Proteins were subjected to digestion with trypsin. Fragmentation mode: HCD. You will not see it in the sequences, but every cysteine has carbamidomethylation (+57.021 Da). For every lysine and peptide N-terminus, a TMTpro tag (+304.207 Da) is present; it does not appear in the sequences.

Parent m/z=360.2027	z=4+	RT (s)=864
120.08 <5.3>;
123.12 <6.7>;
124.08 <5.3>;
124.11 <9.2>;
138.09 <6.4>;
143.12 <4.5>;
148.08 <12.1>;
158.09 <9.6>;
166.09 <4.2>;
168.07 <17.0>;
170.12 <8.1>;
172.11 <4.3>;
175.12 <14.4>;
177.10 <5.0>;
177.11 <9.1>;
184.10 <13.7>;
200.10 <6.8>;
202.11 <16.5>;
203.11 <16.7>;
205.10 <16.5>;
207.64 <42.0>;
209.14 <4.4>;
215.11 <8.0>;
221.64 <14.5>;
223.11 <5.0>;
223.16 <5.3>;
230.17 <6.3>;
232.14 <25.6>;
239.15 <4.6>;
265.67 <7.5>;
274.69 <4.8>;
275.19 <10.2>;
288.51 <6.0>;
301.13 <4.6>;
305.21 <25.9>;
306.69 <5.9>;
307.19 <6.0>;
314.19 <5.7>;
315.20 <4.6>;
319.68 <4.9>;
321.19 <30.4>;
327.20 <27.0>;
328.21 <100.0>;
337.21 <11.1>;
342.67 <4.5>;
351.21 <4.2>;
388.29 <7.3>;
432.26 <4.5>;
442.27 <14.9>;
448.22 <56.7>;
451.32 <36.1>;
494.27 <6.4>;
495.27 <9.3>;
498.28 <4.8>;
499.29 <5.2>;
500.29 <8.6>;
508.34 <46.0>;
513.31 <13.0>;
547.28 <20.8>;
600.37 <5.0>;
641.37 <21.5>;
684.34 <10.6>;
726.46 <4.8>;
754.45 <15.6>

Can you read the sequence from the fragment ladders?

From precursor m/z 360.2027 and charge 4+, the neutral mass comes to 1436.782 Da.

y ladder from the C-terminus, baseline water + proton = 19.018:
y1 175.12: +156.10 = R
y2 232.14: +57.02 = G
y4 448.22: +216.08 = perhaps D + T, or E + S (order unknown)
y5 547.28: +99.06 = V
y6 684.34: +137.06 = H
What is left from the last y ion to MH+: 753.45 = unidentified residues

b-ion ladder, read starting at the N-terminus, from a single proton (1.007):
b1 442.27: +441.26 = H with the terminal +304.21
b2 513.31: +71.04 = A
b3 641.37: +128.06 = Q
b4 754.45: +113.08 = L/I

Sequence with mass gaps: HAQLHV<gap 216.08>GR. Each L may be isoleucine.

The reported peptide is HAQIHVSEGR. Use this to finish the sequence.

SE weighs 216.075, for the gap of 216.08.
Peptide mass: 1436.781 Da (calculated).

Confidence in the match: 99%
What each peak is: y1-NH3 at 158.09; y1 at 175.12; y2-NH3 at 215.11; b1(2+) at 221.64; y2 at 232.14; tag ion at 305.21; b3(2+) at 321.19; y6(2+) at 342.67; b1 at 442.27; y4 at 448.22; b2 at 513.31; y5 at 547.28; b3 at 641.37; y6 at 684.34; a4 at 726.46; b4 at 754.45